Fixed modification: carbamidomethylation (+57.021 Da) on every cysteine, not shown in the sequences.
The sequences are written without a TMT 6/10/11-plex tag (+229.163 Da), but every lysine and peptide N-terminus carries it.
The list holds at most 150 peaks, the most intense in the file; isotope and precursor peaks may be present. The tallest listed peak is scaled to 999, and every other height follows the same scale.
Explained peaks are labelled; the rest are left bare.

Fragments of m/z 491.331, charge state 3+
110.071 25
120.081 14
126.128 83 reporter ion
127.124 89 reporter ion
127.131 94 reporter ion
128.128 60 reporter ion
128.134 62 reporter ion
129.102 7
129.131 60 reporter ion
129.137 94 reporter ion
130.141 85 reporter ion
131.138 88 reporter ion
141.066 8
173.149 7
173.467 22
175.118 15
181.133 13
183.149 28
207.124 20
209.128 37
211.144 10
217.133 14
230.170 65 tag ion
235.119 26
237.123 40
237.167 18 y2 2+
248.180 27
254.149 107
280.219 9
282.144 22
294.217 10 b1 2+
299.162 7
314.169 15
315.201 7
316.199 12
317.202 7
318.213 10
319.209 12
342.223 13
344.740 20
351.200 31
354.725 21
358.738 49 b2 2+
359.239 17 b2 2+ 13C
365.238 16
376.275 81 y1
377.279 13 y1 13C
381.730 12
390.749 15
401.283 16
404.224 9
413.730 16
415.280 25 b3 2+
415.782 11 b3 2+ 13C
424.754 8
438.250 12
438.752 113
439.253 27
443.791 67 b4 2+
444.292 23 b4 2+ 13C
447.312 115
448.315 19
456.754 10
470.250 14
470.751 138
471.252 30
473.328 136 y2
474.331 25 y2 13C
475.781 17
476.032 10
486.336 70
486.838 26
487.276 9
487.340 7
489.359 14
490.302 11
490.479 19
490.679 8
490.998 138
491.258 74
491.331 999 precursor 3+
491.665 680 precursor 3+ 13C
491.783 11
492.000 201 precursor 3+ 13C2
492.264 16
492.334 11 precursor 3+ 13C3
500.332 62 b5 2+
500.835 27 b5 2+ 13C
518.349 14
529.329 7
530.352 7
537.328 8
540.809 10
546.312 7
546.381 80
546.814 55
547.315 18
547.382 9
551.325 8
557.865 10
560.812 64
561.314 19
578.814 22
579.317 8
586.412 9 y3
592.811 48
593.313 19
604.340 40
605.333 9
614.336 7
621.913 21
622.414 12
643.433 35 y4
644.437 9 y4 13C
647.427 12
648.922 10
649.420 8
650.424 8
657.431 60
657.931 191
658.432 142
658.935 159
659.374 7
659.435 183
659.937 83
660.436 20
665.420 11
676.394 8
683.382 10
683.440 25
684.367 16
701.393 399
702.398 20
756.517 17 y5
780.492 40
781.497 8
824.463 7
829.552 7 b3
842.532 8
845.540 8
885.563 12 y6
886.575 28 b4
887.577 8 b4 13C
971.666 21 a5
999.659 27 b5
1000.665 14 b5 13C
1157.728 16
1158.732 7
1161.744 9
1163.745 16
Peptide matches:
  KELGLPK (prob. 0.75)
  KEIGIPK (prob. 0.20)
The sequence fits with Ile and with Leu.

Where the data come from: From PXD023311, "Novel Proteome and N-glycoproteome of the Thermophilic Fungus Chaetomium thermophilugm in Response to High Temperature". The sample is from Thermochaetoides thermophila. Sample conditions: strain: CGMCC 3.17990; material: mycelium; medium: CCM medium; time: 3 days growth; temperature: 30, 50 and 55 °C mixed in one TMT set; fraction: 18. The protease here was trypsin. The spectra come from Q Exactive Plus, and fragmentation was by HCD.